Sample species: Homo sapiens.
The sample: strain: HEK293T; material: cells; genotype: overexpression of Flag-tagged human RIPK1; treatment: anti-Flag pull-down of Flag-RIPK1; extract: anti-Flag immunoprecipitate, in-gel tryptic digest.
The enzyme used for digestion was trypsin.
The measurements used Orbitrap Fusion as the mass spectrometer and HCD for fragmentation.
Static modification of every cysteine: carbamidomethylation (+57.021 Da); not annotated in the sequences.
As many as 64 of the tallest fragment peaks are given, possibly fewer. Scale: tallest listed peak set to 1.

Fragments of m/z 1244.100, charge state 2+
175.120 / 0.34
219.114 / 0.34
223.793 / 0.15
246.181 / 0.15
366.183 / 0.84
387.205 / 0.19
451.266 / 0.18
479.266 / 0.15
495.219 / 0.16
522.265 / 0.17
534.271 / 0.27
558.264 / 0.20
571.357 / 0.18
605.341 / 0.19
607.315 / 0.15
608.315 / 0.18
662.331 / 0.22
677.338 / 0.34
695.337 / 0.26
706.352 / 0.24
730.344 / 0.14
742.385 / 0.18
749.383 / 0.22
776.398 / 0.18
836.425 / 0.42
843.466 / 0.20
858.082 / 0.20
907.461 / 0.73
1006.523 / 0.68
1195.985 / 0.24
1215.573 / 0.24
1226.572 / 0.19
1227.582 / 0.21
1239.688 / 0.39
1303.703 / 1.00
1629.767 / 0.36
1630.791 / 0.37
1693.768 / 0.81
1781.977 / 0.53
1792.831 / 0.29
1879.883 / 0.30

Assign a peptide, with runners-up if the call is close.
AFFIESVCDDPTVVASNIM(+15.99)EVK
ID confidence: 0.99

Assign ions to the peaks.
219.114  b2
246.181  y2
366.183  b3
479.266  b4
522.265  y4
608.315  b5
677.338  b6-H2O
695.337  b6
749.383  y6
776.398  b7-H2O
836.425  y7
907.461  y8
1006.523  y9
1303.703  y12
1693.768  y15
1792.831  y16
1879.883  y17